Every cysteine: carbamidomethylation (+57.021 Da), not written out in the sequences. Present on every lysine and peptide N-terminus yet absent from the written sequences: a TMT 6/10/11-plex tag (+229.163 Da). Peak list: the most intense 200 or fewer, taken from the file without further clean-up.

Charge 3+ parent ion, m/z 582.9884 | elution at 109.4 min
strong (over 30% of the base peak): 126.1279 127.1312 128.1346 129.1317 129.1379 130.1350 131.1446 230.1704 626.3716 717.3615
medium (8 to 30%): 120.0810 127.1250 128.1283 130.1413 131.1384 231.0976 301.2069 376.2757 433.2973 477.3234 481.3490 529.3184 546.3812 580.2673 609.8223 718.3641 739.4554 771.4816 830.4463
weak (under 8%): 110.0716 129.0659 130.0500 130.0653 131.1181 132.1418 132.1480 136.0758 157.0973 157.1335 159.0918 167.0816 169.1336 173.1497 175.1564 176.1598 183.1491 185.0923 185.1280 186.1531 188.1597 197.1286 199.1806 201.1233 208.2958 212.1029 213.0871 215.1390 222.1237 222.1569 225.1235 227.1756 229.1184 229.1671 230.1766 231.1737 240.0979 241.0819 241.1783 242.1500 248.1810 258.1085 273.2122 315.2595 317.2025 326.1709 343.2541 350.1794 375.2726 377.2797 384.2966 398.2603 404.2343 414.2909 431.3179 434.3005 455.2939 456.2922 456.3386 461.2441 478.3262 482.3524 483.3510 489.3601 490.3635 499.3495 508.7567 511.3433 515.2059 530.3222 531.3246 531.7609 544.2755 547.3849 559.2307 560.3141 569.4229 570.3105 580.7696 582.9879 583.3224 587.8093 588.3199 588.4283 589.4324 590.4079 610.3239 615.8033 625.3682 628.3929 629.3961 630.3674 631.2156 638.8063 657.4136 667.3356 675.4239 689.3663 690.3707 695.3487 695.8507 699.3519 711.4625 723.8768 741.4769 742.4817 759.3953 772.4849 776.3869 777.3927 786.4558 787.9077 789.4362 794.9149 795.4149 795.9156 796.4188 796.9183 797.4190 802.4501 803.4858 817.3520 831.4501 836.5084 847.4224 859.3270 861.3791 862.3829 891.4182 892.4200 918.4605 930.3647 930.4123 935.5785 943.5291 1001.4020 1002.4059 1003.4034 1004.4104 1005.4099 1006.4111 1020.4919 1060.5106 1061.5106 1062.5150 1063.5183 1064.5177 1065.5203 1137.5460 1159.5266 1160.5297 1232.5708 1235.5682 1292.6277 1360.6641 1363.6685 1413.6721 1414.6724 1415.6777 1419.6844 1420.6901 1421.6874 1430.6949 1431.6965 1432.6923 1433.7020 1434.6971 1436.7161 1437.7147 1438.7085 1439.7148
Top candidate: ALDTMNFDVIK, carrying a sodium ion in place of a proton (+21.982 Da) at an undetermined site
Certainty: 90%
Precursor neutral mass: 1745.943 Da
Assigned peaks:
ion	m/z
imm(F)	120.0810
reporter ion	126.1279
reporter ion	127.1250
reporter ion	127.1312
reporter ion	128.1283
reporter ion	128.1346
reporter ion	129.1317
reporter ion	129.1379
reporter ion	130.1350
reporter ion	130.1413
reporter ion	131.1384
reporter ion	131.1446
reporter ion isotope	132.1418
reporter ion isotope	132.1480
tag ion	230.1704
tag ion isotope	231.1737
a1	273.2122
b1	301.2069
y1	376.2757
y1 isotope	377.2797
b2	414.2909
y2	489.3601
y2 isotope	490.3635
b3	529.3184
b3 isotope	530.3222
b3 2nd isotope	531.3246
prec+++	582.9879
prec+++ isotope	583.3224
y3	588.4283
y3 isotope	589.4324
y8++	609.8223
y8++ isotope	610.3239
b4	630.3674
y9++	667.3356
y10++	723.8768
b8	1159.5266
b8 isotope	1160.5297

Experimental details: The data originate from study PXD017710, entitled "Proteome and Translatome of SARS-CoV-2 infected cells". Sampled organism(s): Homo sapiens. Recorded for this sample: run type: fraction series; material: cells; fraction: 5. Proteins were proteolysed with trypsin. The fragmentation method was HCD, and the measurements were made on Q Exactive HF.